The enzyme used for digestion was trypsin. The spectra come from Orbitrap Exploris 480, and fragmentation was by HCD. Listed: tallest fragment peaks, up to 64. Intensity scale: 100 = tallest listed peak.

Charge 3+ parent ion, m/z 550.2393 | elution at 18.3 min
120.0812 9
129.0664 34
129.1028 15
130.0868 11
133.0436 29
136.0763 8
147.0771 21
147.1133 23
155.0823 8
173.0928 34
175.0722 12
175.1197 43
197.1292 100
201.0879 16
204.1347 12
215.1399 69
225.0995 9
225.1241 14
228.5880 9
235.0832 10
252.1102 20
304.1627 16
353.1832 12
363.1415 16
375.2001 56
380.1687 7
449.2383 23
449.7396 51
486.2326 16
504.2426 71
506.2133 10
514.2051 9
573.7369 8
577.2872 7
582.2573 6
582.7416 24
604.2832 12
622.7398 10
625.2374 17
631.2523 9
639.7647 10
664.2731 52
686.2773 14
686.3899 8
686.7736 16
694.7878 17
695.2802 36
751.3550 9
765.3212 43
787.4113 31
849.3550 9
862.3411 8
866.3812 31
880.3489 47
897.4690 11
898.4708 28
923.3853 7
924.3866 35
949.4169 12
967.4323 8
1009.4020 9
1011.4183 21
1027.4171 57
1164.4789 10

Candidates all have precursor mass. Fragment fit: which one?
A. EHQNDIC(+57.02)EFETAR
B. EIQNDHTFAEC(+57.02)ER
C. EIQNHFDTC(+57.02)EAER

EIQNHFDTC(+57.02)EAER, labeled C. Counting the matched b and y ions gives 1 for A, 6 for B and 11 for C.

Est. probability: 0.99
Peak assignments: y1 (175.1197), y2 (304.1627), y3 (375.2001), y4 (504.2426), y5 (664.2731), y6 (765.3212), y7 (880.3489), y8 (1027.4171), y9 (1164.4789), y9^2 (582.7416), y10^2 (639.7647), y4-H2O (486.2326), y7-H2O (862.3411), y8-H2O (1009.4020), y9-H2O^2 (573.7369), y10-NH3^2 (631.2523), y11-H2O^2 (694.7878), y11-NH3^2 (695.2802), b2-H2O (225.1241), b3-H2O (353.1832), b5-H2O (604.2832), b6-H2O (751.3550), b7-H2O (866.3812), b8-H2O (967.4323), a2 (215.1399), internal EA-CO (173.0928), internal EA (201.0879), internal NH (252.1102), internal QNH (380.1687), internal NHFD (514.2051), immonium F (120.0812), immonium C(cam) (133.0436)